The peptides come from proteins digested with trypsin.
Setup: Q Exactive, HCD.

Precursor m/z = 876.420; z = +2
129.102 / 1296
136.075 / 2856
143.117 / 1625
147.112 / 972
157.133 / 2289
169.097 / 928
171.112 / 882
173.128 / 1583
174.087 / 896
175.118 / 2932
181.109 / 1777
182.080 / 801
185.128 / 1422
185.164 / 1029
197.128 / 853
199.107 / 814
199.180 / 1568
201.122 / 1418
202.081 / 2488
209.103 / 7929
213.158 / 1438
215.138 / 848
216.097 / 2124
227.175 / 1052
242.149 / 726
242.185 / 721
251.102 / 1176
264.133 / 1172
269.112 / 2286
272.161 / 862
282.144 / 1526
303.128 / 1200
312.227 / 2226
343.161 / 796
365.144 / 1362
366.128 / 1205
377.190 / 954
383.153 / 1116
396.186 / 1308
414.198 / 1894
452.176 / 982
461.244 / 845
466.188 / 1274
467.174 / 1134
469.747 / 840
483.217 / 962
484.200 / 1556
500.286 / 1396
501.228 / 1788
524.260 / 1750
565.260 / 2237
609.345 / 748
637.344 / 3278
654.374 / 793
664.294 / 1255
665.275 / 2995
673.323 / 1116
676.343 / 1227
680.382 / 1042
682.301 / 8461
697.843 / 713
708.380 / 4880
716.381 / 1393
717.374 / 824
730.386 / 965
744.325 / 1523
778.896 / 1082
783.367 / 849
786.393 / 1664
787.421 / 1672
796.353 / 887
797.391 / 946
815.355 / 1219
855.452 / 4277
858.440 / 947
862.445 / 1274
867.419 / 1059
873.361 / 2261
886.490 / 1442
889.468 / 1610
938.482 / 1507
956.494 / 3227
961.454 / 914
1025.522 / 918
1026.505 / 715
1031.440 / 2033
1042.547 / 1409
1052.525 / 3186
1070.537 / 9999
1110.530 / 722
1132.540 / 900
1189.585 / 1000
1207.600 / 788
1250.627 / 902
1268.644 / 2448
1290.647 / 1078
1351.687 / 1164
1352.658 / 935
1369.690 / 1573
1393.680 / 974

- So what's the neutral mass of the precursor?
  Take the m/z, subtract 1.00728, multiply what remains by 2, and you get 1750.825 Da.

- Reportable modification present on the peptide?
  Negative.

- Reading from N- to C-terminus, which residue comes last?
  Y, that is, tyrosine.

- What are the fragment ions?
  y1 +Y 182.080
y2 +S 269.112
y3 +N 383.153
y4 +T 484.200
y6 +PT 682.301
b2 +HA 209.103
b4 +PA 377.190
b5 +F 524.260
b6 +L 637.344
b7 +A 708.380
b8 +F 855.452
b9 +T 956.494
b10 +N 1070.537
b12 +PT 1268.644
b13 +T 1369.690
y2-H2O 251.102
y3-H2O 365.144
y3-NH3 366.128
y4-H2O 466.188
y4-NH3 467.174
y6-H2O 664.294
y6-NH3 665.275
b9-H2O 938.482
b9-H2O^2 469.747
b10-H2O 1052.525
b12-H2O 1250.627
b13-NH3 1352.658
b13-H2O^2 676.343
a2 181.109
a6 609.345
a7 680.382
a10 1042.547
p-H2O^2 867.419
internal LA-CO 157.133
internal AP 169.097
internal PT-CO 171.112
internal NS-CO 174.087
internal LA 185.128
internal PT 199.107
internal NS 202.081
internal TN 216.097
internal TNS 303.128
internal TNPT 414.198
internal PAFLA 500.286
internal PTTNS 501.228
immonium Y 136.075

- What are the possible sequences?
  HAPAFLAFTNPTTNSY
Match probability: 99%

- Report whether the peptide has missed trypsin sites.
  No site was missed.

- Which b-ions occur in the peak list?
  b2, b4, b5, b6, b7, b8, b9, b10, b12 and b13.

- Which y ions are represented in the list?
  y1, y2, y3, y4 and y6.

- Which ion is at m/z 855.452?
  Ion: b8. m/z: 855.452. Corresponds to the first 8 residues (HAPAFLAF), charge 1+.